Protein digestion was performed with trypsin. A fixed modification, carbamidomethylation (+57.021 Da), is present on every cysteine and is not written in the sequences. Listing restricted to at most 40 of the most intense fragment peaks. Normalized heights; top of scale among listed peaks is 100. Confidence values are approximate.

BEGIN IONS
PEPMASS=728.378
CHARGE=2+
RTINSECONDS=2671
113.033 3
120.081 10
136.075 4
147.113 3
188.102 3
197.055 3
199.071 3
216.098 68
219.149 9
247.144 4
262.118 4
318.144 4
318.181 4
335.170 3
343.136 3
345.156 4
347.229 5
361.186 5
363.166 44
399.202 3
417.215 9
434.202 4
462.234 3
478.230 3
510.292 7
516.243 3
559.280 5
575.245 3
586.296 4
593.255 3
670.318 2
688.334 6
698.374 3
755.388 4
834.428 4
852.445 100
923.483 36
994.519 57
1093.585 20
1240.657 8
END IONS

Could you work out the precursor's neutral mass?
The expression (m/z − 1.00728) × 2 evaluates to 1454.741 Da.

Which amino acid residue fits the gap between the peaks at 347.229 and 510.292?
The peaks are 163.063 apart, matching tyrosine (Y) with residue mass 163.063.

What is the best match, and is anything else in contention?
TNFVAAPGSTYSIK
Match confidence: 99%

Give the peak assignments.
y8 852.445
b2 216.098
y10 994.519
b3 363.166
y9 923.483
y11 1093.585
imm(F) 120.081
int. FV-CO 219.149
y12 1240.657
y4 510.292
int. NFV 361.186
y3 347.229
y8-H2O 834.428
y7 755.388
int. FV 247.144
int. FVA 318.181
int. NF 262.118
b3-H2O 345.156
b6-H2O 586.296
imm(Y) 136.075
b5-NH3 516.243
b2-NH3 199.071
b4 462.234
a3 335.170
a2 188.102
int. PGSTYS 593.255
y6 698.374
y1 147.113

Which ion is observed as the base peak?
m/z 852.445 is labelled y8, which refers to the last 8 residues (PGSTYSIK), charge 1+.

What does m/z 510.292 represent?
The peak at m/z 510.292 belongs to y4, i.e. the last 4 residues (YSIK), charge 1+.